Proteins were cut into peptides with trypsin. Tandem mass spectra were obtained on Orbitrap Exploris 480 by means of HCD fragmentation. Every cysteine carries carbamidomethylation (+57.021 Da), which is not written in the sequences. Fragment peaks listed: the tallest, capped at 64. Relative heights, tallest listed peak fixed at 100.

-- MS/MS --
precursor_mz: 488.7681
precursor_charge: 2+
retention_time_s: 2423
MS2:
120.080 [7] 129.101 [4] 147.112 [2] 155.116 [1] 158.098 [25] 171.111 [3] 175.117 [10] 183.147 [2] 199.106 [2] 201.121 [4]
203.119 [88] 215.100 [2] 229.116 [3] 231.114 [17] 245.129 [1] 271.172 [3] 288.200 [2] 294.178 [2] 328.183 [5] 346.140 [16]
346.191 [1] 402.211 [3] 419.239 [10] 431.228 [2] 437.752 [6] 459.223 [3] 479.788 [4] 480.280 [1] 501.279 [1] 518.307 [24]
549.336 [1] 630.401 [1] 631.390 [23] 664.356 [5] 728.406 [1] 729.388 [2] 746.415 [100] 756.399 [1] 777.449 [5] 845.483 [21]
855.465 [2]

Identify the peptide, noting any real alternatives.
MVDIVMIR
Reliability: very high

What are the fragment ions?
175.117 [y1] | 201.121 [DI-28 internal] | 203.119 [a2] | 215.100 [VD internal] | 229.116 [DI internal] | 231.114 [b2] | 245.129 [MI internal] | 271.172 [y2-17] | 288.200 [y2] | 328.183 [VDI internal] | 346.140 [b3] | 402.211 [y3-17] | 419.239 [y3] | 431.228 [a4] | 459.223 [b4] | 501.279 [y4-17] | 518.307 [y4] | 631.390 [y5] | 728.406 [y6-18] | 729.388 [y6-17] | 746.415 [y6] | 845.483 [y7]

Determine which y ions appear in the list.
y1, y2, y3, y4, y5, y6 and y7.

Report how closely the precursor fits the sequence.
With a calculated m/z of 488.7695, the error comes to -3.0 ppm.